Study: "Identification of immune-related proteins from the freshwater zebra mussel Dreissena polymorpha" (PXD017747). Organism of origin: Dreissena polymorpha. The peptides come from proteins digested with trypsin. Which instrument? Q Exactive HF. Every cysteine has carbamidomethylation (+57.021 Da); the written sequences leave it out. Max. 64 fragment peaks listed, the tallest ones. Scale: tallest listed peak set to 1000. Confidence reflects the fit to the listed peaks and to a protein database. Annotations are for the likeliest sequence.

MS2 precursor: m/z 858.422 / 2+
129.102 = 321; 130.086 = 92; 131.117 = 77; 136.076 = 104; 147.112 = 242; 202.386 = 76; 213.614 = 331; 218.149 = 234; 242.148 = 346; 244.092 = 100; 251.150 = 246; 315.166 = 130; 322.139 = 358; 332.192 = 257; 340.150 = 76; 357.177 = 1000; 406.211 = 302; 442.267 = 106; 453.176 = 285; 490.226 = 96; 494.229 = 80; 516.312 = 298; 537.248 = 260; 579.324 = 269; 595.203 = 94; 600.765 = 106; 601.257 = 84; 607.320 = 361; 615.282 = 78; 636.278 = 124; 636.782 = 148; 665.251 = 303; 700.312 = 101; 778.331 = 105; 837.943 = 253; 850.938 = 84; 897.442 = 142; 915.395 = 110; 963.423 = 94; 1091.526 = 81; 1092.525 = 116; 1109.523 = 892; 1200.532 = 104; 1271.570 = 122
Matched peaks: y1-18 at 129.102 | y1-17 at 130.086 | y1 at 147.112 | y2 at 218.149 | b2 at 242.148 | int. QD at 244.092 | int. IH at 251.150 | y3-17 at 315.166 | y3 at 332.192 | b3-17 at 340.150 | b3 at 357.177 | y5 at 516.312 | a5 at 579.324 | b10^2 at 600.765 | b5 at 607.320 | y11-17^2 at 615.282 | b11^2 at 636.278 | b11^2 13C at 636.782 | int. PDHEDA at 665.251 | y8 at 897.442 | y10-18 at 1091.526 | y10 at 1109.523 | b10 at 1200.532 | b11 at 1271.570
Leading candidate: LQDIHPDHEDAINAK [secure]
PTMs: none; Chemical formula: C73H114N22O26; Share of listed intensity explained: 66%; Protein match: Uncharacterized protein (DPMN_194383, A0A9D3Y057); Residues: 204-218; Taxon: Dreissena polymorpha; Observed mass: 1714.829 Da